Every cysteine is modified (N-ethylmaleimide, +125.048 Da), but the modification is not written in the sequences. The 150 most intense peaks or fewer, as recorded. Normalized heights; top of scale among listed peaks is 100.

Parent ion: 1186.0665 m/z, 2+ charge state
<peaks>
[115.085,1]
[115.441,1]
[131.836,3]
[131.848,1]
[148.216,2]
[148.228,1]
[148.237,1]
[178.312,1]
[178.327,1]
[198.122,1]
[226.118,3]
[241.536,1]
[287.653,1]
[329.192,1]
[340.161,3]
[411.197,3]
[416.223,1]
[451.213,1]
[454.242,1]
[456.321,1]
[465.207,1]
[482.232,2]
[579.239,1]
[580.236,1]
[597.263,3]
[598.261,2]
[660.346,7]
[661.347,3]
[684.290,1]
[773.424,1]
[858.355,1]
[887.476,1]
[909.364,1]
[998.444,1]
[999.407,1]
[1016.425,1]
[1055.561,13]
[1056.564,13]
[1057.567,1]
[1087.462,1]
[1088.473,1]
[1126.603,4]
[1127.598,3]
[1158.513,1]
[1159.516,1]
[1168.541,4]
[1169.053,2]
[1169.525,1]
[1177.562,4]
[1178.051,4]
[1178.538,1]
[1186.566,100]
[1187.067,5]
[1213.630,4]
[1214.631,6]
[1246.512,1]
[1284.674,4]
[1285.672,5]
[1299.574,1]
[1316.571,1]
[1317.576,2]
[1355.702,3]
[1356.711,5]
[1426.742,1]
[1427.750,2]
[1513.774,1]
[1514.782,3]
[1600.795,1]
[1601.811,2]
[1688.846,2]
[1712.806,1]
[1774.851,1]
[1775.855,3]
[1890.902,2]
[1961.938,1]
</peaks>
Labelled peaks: 329.19 = y3 +GPR, 416.22 = y4 +S, 660.35 = y6 +PF, 773.42 = y7 +L, 887.48 = y8 +N, 1055.56 = y10 +PA, 1126.60 = y11 +A, 1213.63 = y12 +S, 1284.67 = y13 +A, 1355.70 = y14 +A, 1426.74 = y15 +A, 1513.77 = y16 +S, 1600.80 = y17 +S, 1774.85 = y19 +SS, 226.12 = b2 +PQ, 340.16 = b3 +N, 411.20 = b4 +A, 482.23 = b5 +A, 597.26 = b6 +D, 684.29 = b7 +S, 858.36 = b9 +SS, 1016.43 = b11 +SA, 1087.46 = b12 +A, 1158.51 = b13 +A, 1316.57 = b15 +SA, 465.21 = b5-NH3, 580.24 = b6-NH3, 999.41 = b11-NH3, 198.12 = a2, 454.24 = a5, 1177.56 = precursor-NH3++, 598.26 = b6 isotope, 661.35 = y6 isotope, 1056.56 = y10 isotope, 1057.57 = y10 2nd isotope, 1088.47 = b12 isotope, 1127.60 = y11 isotope, 1159.52 = b13 isotope, 1285.67 = y13 isotope, 1317.58 = b15 isotope, 1356.71 = y14 isotope
Best candidate: PQNAADSSSSAAASAPANLPFSGPR
Match confidence: 99%
Chemical formula: C99H155N31O37
Intensity explained: 41%
Bond coverage: 19 of 24
Order not fixed by the main ion series: P1-Q2, P16-A17, P20-F21, G23-R25

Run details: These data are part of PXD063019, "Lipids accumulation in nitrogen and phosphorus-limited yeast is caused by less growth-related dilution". Organisms in this study: Yarrowia lipolytica and Rhodotorula toruloides. Sample conditions: strain: IFO0880; material: cells; method: label-free data-dependent acquisition, Orbitrap Fusion Lumos. The digest was prepared with trypsin. Which fragmentation method? HCD.